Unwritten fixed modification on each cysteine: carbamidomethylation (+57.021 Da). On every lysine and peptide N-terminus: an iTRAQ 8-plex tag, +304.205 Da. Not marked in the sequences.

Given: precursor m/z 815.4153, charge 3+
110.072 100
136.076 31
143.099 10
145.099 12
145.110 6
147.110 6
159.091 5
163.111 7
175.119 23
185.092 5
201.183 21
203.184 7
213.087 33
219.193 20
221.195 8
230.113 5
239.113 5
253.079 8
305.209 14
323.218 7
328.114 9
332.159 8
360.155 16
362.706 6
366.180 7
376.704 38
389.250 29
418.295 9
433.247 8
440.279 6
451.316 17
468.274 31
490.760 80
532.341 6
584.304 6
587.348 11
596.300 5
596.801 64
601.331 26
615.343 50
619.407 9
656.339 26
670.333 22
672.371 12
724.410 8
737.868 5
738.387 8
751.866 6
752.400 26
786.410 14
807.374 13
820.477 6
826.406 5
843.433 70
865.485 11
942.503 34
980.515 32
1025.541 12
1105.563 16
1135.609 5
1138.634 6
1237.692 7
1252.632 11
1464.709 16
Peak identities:
110.072 H immonium
136.076 Y immonium
175.119 y(1)
185.092 int(DP-CO)
213.087 int(DP)
328.114 int(DPD)
360.155 int(PDF)
366.180 int(HLD)
376.704 b(3)(2+)
389.250 y(3)
433.247 b(4)(2+)
440.279 a(1)
468.274 b(1)
490.760 b(5)(2+)
584.304 y(5)-NH3
587.348 a(2)
596.801 b(7)(2+)
601.331 y(5)
615.343 b(2)
670.333 b(8)(2+)
672.371 y(6)
724.410 a(3)
751.866 b(9)(2+)
752.400 b(3)
786.410 y(7)
826.406 y(8)-NH3
843.433 y(8)
865.485 b(4)
942.503 y(9)
980.515 b(5)
1105.563 y(10)
1252.632 y(11)
1464.709 y(13)
Shortlist:
* YFHLDPDFYVGNAPDLTR (confidence 0.99)
Chemical formula: C107[13C]7H162N27[15N]O32
Theoretical neutral mass: 2443.2115 Da
Mass error: +5.1 ppm
Bond coverage: 14 of 17
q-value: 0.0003
Source protein: Neurexin-4 (C7M84_022468, A0A423U6L7)
Protein positions: 81-98
Organism: Penaeus vannamei

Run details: organism=Penaeus vannamei. Proteins were proteolysed with trypsin. MS/MS acquired on Q Exactive HF.